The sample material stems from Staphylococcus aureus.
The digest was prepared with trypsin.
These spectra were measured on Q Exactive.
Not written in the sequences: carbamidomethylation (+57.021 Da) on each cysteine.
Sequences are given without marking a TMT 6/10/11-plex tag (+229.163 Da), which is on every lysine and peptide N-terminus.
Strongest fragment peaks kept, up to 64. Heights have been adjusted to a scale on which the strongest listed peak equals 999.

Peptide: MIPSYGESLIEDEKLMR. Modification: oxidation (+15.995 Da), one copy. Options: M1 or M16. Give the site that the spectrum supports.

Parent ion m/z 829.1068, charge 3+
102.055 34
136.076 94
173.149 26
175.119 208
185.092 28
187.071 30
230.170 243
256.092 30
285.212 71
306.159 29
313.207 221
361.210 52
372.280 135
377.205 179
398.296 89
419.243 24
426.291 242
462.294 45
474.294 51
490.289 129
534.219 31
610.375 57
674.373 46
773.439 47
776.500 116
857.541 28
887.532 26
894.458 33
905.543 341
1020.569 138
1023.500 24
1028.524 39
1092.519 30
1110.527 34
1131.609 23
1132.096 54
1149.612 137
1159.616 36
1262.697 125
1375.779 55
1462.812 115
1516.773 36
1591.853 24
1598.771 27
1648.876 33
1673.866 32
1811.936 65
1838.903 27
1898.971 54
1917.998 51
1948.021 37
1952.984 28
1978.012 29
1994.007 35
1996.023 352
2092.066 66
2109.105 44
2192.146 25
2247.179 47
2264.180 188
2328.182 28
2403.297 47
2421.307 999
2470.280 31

The answer is M1, corresponding to M(+15.99)IPSYGESLIEDEKLMR. Compatible with b1 at 377.205, y5 at 905.543 and y15 at 1996.023: M1. Not compatible: M16.

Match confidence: 99%
Matched peaks: {"imm E": 102.055, "imm Y": 136.076, "y1": 175.119, "PS internal": 185.092, "GE internal": 187.071, "cleaved tag": 230.170, "y2": 306.159, "b1": 377.205, "y3": 419.243, "b2-CH4SO": 426.291, "a2": 462.294, "b2": 490.289, "PSYGE internal": 534.219, "b4-CH4SO": 610.375, "b4": 674.373, "b5-CH4SO": 773.439, "y4": 776.500, "y5-H2O": 887.532, "b6": 894.458, "y5": 905.543, "y6": 1020.569, "b7": 1023.500, "b8-H2O": 1092.519, "b8": 1110.527, "y7-H2O": 1131.609, "y7": 1149.612, "b9-CH4SO": 1159.616, "y8": 1262.697, "y9": 1375.779, "y10": 1462.812, "b12-CH4SO": 1516.773, "y11": 1591.853, "y12": 1648.876, "y13": 1811.936, "y14": 1898.971, "y15-H2O": 1978.012, "y15": 1996.023, "y16-NH3": 2092.066, "y16": 2109.105}